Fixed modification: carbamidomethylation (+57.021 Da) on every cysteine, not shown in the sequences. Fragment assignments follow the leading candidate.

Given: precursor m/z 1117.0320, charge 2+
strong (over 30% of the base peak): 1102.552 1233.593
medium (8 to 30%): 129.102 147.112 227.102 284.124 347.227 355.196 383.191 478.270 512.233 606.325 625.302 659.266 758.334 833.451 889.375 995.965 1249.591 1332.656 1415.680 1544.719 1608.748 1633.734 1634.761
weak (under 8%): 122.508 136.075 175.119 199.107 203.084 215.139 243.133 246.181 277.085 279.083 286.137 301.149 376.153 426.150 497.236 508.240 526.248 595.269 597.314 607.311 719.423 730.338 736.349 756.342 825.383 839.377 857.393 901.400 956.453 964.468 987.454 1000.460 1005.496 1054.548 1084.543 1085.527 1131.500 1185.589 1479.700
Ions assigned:
| m/z | ion |
|---|---|
| 129.102 | y1-H2O |
| 147.112 | y1 |
| 199.107 | internal-PE-CO |
| 215.139 | a2 |
| 227.102 | internal-PE |
| 243.133 | b2 |
| 246.181 | y2 |
| 277.085 | internal-EM[Oxidation] |
| 284.124 | internal-PEG |
| 286.137 | internal-EGV |
| 347.227 | y3 |
| 376.153 | internal-VEM[Oxidation] |
| 383.191 | internal-PEGV |
| 478.270 | y4 |
| 497.236 | internal-PGDNI |
| 508.240 | b5-H2O |
| 512.233 | internal-PEGVE |
| 526.248 | b5 |
| 606.325 | y5 |
| 607.311 | b6-H2O |
| 659.266 | internal-PEGVEM[Oxidation] |
| 736.349 | b7-H2O |
| 833.451 | y7 |
| 901.400 | b8 |
| 987.454 | y18-NH3 2+ |
| 995.965 | y18 2+ |
| 1000.460 | b9 |
| 1005.496 | y9 |
| 1084.543 | y10-H2O |
| 1085.527 | y10-NH3 |
| 1102.552 | y10 |
| 1131.500 | b10 |
| 1233.593 | y11 |
| 1332.656 | y12 |
| 1479.700 | y13 |
| 1608.748 | y14 |
Suggested sequence: ELPEGVEM[Oxidation]VMPGDNIQMTVK (secure, 99%)
Monoisotopic mass: 2232.0476 Da
Mass error: +0.8 ppm
Matched intensity: 67%
Neutral mass: 2232.049 Da
Termini: one end was not made by the enzyme
Residues whose order the peaks leave open: E1-L2, P3-G5, G12-D13, N14-I15

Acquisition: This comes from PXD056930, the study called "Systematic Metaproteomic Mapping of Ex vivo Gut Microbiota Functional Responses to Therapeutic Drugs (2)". Conditions of this sample: organism: human gut metagenome; material: feces (ex vivo cultured gut microbiota). Protease: trypsin. MS2 spectra: HCD, acquired on Orbitrap Exploris 480.